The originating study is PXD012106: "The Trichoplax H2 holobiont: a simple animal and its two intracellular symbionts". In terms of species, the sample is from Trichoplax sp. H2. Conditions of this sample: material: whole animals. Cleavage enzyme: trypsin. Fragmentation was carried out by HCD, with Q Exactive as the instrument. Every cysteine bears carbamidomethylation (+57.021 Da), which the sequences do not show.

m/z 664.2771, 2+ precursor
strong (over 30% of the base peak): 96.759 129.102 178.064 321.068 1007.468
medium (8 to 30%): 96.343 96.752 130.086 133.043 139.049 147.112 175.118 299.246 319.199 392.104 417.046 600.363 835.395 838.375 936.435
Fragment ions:
147.112: y1
319.199: y3
835.395: y8
936.435: y9
321.068: b2
392.104: b3
129.102: y1-18
130.086: y1-17
133.043: a1
Sequence: CCATEGCGIATK (good)
Mods: only the fixed ones | Monoisotopic mass: 1326.5366 Da | Bonds covered: 5 of 11 | Protein match: Thyroglobulin type-1 domain-containing protein (TRIADDRAFT_61279, B3SAJ2) | Residues: 773-784